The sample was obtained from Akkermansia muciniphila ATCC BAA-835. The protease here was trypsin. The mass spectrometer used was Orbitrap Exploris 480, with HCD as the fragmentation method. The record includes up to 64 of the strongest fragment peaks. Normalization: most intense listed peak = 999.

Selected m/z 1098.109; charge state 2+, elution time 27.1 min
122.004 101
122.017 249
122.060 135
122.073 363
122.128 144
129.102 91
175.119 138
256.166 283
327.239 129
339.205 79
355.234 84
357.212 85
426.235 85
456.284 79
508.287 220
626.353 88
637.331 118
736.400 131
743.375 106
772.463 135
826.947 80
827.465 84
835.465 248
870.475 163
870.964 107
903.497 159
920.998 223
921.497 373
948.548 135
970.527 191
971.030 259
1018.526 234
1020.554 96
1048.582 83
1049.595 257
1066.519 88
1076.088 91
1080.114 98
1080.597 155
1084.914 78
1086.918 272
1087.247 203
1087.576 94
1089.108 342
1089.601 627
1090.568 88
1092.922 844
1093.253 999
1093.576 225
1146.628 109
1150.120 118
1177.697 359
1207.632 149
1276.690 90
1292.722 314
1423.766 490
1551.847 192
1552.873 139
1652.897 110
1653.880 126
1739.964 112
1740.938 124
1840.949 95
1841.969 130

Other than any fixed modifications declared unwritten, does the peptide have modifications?
No modifications to list.

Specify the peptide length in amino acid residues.
It has 20 residues.

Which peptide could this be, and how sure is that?
VGVVTSTKMDKTIVVEYVAR (prob. 99%)

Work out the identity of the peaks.
129.102 a2; 175.119 y1; 256.166 b3; 327.239 a4; 355.234 b4; 357.212 GVVT internal; 456.284 b5; 508.287 y4; 626.353 b7-18; 637.331 y5; 736.400 y6; 772.463 b8; 826.947 y14^2; 835.465 y7; 870.475 y15^2; 903.497 b9; 920.998 y16^2; 921.497 y16^2 13C; 948.548 y8; 970.527 y17^2; 971.030 y17^2 13C; 1018.526 b10; 1048.582 y19^2; 1049.595 y9; 1089.108 parent-18^2; 1089.601 parent-17^2; 1146.628 b11; 1177.697 y10; 1292.722 y11; 1423.766 y12; 1551.847 y13; 1652.897 y14; 1739.964 y15; 1840.949 y16

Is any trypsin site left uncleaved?
The sequence shows 2: after K8 and K11.

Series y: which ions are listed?
y1, y4, y5, y6, y7, y8, y9, y10, y11, y12, y13, y14, y15, y16, y17 and y19.

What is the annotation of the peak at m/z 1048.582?
The ion y19^2 accounts for m/z 1048.582: the last 19 residues (GVVTSTKMDKTIVVEYVAR), charge 2+.

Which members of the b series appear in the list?
b3, b4, b5, b8, b9, b10 and b11.